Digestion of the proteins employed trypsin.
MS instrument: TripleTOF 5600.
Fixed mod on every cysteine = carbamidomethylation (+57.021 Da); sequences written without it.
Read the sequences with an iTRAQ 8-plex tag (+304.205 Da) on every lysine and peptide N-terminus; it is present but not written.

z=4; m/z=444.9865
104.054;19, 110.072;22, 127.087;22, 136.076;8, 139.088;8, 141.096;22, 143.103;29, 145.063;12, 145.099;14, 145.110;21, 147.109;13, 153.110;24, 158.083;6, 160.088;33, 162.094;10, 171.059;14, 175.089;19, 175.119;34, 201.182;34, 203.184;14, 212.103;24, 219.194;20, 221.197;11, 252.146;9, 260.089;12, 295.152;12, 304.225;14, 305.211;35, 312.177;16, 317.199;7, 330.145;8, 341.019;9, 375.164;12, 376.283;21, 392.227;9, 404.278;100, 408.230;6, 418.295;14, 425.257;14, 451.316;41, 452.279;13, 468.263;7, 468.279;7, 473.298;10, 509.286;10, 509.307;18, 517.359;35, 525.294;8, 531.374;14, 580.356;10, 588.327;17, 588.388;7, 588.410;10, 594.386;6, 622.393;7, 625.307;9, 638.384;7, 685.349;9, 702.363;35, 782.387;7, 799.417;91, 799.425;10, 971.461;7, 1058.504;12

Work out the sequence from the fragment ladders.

The precursor at m/z 444.9865, charge 4+, has a neutral mass of 1775.917 Da.

y ladder (C-terminus first), start = water + proton (19.018):
y1 175.119: +156.101 = R
y2 312.177: +137.058 = H
y3 425.257: +113.080 = L/I
y4 588.327: +163.070 = Y
y5 702.363: +114.036 = N
y6 799.417: +97.054 = P
y8 971.461: +172.044 = a gap that may be D + G (this step gives no order)
y9 1058.504: +87.043 = S
Interval from the last y ion to the full peptide (MH+): 718.42 = a gap, left open

The b ions, taken from the N-terminus, build up from a proton (1.007):
b1 404.278: +403.271 = V with the terminal +304.21
b2 517.359: +113.081 = L/I
b3 588.410: +71.051 = A

Across the two ladders, b 588.410 to the complement of y 1058.504: 131.02 = M

That gives VLAMS{172.044}PNYLHR; these steps do not settle the rest. I and L are not distinguished.

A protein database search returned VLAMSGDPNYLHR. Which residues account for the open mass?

GD weighs 172.048, for the gap of 172.044.
Peptide mass: 1775.930 Da (calculated).

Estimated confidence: 0.99
Ion assignments:
immonium M 104.054
immonium H 110.072
immonium Y 136.076
y(1) 175.119
PN internal 212.103
SGD internal 260.089
y(2)-NH3 295.152
intact tag 305.211
y(2) 312.177
PNY internal 375.164
a(1) 376.283
b(1) 404.278
y(3)-NH3 408.230
y(3) 425.257
b(2) 517.359
y(4) 588.327
b(3) 588.410
PNYLH internal 625.307
y(5)-NH3 685.349
y(5) 702.363
y(6)-NH3 782.387
y(6) 799.417
y(8) 971.461
y(9) 1058.504